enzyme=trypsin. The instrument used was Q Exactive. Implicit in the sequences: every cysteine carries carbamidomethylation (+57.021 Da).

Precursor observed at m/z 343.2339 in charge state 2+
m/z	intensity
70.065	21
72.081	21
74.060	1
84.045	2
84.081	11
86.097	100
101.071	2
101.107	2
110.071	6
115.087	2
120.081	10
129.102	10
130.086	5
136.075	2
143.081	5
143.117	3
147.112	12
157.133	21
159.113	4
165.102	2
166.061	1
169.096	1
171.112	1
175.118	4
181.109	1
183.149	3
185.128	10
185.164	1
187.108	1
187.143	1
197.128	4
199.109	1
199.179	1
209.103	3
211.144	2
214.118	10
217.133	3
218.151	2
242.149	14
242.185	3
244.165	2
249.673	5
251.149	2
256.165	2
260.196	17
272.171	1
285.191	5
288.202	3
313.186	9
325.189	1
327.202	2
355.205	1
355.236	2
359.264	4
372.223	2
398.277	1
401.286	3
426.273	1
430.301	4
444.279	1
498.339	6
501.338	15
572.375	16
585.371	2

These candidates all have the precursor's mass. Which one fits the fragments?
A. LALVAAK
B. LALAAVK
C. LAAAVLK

Selected: C, LAAAVLK. Count the b and y ions that match: 5 for A, 4 for B and 10 for C.

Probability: 0.99
Matched peaks: y1 (147.112) | y2 (260.196) | y3 (359.264) | y4 (430.301) | y5 (501.338) | y6 (572.375) | b2 (185.128) | b3 (256.165) | b4 (327.202) | b5 (426.273) | y1-18 (129.102) | y1-17 (130.086) | y2-18 (242.185) | a2 (157.133) | a5 (398.277) | internal AA-28 (115.087) | internal AA (143.081) | internal AV-28 (143.117) | internal AV (171.112) | internal AAA (214.118) | internal AAV (242.149) | internal AAAV (313.186) | internal AAVL (355.236) | immonium V (72.081) | immonium K-17 (84.081) | immonium L/I (86.097) | immonium K (101.107)